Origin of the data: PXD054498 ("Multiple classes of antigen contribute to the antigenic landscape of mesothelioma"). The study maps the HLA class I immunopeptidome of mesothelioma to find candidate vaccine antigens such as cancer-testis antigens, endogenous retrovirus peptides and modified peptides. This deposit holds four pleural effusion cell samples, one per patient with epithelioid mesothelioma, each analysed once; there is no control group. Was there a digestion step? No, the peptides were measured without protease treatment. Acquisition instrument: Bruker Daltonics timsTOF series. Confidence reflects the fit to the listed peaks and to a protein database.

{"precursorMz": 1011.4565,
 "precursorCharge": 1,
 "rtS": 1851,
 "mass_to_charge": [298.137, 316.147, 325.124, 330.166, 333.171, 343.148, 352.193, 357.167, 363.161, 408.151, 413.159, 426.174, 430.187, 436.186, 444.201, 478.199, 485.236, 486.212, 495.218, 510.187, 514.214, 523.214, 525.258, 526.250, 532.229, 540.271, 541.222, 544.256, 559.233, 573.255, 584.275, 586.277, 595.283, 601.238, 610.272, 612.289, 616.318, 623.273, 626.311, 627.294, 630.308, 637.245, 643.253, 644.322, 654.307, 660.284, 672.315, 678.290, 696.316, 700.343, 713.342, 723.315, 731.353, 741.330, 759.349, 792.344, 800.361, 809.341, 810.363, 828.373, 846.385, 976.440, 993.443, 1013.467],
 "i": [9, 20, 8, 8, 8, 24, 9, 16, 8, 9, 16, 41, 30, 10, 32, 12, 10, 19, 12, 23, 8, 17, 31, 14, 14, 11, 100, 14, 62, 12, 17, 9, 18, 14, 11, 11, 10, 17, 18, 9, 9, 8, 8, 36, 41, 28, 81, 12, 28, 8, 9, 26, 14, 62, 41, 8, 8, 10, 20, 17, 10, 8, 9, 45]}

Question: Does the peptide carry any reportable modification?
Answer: No, nothing to report.

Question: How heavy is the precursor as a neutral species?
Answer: 1010.449 Da, where the mass equals 1 times (m/z − 1.00728).

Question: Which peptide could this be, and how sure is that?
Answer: ESVQDLSSF (99%)

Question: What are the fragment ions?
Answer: 316.147 b3, 430.187 int SVQD, 444.201 b4, 541.222 b5-H2O, 559.233 b5, 644.322 a6, 654.307 b6-H2O, 672.315 b6, 696.316 y6, 731.353 a7, 741.330 b7-H2O, 759.349 b7, 828.373 b8-H2O, 846.385 b8, 993.443 precursor-H2O